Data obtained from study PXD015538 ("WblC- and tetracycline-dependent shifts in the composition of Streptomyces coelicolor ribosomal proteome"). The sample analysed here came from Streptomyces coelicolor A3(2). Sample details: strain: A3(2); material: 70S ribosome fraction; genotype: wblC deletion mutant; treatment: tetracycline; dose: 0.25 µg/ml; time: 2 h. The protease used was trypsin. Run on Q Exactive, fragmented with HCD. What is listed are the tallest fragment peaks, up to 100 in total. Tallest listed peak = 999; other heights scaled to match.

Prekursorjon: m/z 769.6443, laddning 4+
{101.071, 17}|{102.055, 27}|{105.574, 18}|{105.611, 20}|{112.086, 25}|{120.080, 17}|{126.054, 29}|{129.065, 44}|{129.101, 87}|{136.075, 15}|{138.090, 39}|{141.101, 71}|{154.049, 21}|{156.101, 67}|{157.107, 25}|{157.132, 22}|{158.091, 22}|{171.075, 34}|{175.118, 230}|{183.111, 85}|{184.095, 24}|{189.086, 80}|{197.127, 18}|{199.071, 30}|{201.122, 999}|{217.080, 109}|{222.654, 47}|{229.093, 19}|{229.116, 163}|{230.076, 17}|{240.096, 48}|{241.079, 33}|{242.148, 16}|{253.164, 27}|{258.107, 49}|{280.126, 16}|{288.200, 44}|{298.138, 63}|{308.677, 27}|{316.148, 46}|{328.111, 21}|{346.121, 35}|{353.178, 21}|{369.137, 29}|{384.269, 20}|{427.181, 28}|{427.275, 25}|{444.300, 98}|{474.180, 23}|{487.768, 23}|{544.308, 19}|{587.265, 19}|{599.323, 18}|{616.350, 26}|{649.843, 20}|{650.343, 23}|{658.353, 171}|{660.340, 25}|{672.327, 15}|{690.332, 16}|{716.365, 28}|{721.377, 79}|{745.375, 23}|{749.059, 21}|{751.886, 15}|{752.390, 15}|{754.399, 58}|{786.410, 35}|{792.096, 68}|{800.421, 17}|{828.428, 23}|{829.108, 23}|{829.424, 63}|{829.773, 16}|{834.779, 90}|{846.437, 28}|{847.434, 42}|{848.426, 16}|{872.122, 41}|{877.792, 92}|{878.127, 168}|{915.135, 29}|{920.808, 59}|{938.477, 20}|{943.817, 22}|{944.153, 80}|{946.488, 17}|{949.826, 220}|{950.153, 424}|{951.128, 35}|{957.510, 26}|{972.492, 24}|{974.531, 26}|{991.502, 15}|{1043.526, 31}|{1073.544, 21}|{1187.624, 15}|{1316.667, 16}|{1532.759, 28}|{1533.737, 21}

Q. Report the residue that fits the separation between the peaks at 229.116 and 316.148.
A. Subtraction gives 87.032, which matches the residue mass of serine (S) (87.032).

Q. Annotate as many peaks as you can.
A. 175.12 (y1); 444.30 (y3); 222.65 (y3++); 616.35 (y5); 308.68 (y5++); 846.44 (y7); 974.53 (y8); 487.77 (y8++); 544.31 (y9++); 658.35 (y11++); 721.38 (y18+++); 754.40 (y19+++); 792.10 (y20+++); 834.78 (y21+++); 877.79 (y22+++); 920.81 (y23+++); 949.83 (y24+++); 229.12 (b2); 316.15 (b3); 157.11 (y1-H2O); 158.09 (y1-NH3); 427.28 (y3-NH3); 599.32 (y5-NH3); 828.43 (y7-H2O); 957.51 (y8-NH3); 649.84 (y11-NH3++); 298.14 (b3-H2O); 427.18 (b4-H2O); 201.12 (a2); 189.09 (internal SE-CO); 199.07 (internal SE-H2O); 217.08 (internal SE); 229.09 (internal NN); 230.08 (internal DN); 240.10 (internal EQ-H2O); 242.15 (internal QL); 258.11 (internal EQ); 328.11 (internal SEE-H2O); 346.12 (internal SEE); 474.18 (internal SEEQ); 101.07 (immonium Q); 102.06 (immonium E); 112.09 (immonium R-NH3); 136.08 (immonium Y); 650.34 (y11-NH3++ isotope); 878.13 (y22+++ isotope); 950.15 (y24+++ isotope)

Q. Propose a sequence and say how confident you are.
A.
#1 DLSEEQLVAIREYVDNNIKTEGDLRR (prob. 99%)

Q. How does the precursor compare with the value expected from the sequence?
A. The theoretical value, m/z 769.6481, yields a relative error of -4.9 ppm.

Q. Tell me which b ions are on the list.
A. b2 and b3.

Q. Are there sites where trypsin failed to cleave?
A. 3 skipped, after R11, K19 and R25.